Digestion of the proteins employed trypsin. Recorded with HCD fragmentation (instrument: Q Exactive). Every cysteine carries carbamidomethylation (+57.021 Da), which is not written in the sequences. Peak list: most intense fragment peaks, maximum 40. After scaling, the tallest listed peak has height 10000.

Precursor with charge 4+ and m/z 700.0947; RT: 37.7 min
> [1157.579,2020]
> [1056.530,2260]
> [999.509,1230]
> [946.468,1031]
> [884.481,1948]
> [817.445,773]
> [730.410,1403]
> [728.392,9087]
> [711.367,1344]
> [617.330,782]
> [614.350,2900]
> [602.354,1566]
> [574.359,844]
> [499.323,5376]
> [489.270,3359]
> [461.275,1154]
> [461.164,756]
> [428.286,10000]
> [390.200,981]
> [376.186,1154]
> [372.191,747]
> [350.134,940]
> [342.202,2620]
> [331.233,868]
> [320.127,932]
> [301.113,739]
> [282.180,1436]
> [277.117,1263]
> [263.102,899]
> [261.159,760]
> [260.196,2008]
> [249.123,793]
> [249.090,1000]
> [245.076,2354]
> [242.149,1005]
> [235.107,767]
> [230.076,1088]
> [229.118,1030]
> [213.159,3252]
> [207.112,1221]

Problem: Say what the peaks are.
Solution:
y4: 428.286
y7: 728.392
y5: 499.323
b4: 489.270
b2: 213.159
y6: 614.350
b3: 342.202
internal DE: 245.076
y11: 1056.530
y12: 1157.579
y2: 260.196
y9: 884.481
b5: 602.354
internal PAL: 282.180
b6: 730.410
y7-NH3: 711.367
internal EF: 277.117
y10: 999.509
internal SF-CO: 207.112
internal VEF: 376.186
a4: 461.275
internal ND: 230.076
internal VE: 229.118
internal LQ: 242.149
internal M(ox)T: 249.090
internal EFL: 390.200
internal SFD: 350.134
internal TAM(ox): 320.127
internal FD: 263.102
y3: 331.233
a5: 574.359
internal EF-CO: 249.123
b7: 817.445
internal SF: 235.107
internal FL: 261.159
internal EFL-H2O: 372.191
internal NDA: 301.113

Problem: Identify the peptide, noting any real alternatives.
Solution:
* IVEFLQSFDEITAM(ox)TGDGVNDAPALK | confident, 99%